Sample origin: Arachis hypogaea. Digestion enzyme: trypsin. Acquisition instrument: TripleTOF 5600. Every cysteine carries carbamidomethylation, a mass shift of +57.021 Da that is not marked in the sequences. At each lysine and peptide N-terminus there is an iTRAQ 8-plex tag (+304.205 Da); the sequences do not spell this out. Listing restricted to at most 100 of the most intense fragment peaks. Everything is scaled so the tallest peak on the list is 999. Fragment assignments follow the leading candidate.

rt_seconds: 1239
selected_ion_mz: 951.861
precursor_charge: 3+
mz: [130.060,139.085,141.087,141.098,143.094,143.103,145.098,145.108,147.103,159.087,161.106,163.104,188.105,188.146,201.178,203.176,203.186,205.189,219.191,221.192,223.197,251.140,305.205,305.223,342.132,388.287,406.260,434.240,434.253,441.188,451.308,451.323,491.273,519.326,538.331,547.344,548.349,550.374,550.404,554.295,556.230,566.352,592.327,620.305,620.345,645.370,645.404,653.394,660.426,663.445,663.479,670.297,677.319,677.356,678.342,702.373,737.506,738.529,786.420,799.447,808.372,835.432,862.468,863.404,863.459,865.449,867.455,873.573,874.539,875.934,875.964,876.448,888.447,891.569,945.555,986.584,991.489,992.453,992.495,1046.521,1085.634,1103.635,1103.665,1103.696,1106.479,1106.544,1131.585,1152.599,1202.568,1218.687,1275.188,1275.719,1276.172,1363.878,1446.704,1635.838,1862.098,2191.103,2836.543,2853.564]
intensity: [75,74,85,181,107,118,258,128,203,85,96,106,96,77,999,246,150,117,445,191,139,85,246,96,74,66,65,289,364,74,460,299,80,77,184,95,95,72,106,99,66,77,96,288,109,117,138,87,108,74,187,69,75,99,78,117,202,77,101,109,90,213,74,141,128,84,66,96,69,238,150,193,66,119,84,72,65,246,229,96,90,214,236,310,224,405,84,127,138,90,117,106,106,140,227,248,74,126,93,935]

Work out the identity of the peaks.
451.323: y1
663.479: y3
891.569: y5
1103.665: y7
1218.687: y8
874.539: y10²⁺
1862.098: y11
434.253: b1
491.273: b2
863.404: b5
992.453: b6
1635.838: b9
875.934: b10²⁺
1046.521: b13²⁺
2191.103: b14
1152.599: b15²⁺
873.573: y5-H2O
1085.634: y7-H2O
406.260: a1
592.327: a3
835.432: a5

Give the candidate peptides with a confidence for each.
{"EGEGWENPKDPDEVLVK": 0.99}

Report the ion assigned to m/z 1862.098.
The ion observed at m/z 1862.098 is y11. It represents the last 11 residues (NPKDPDEVLVK), charge 1+.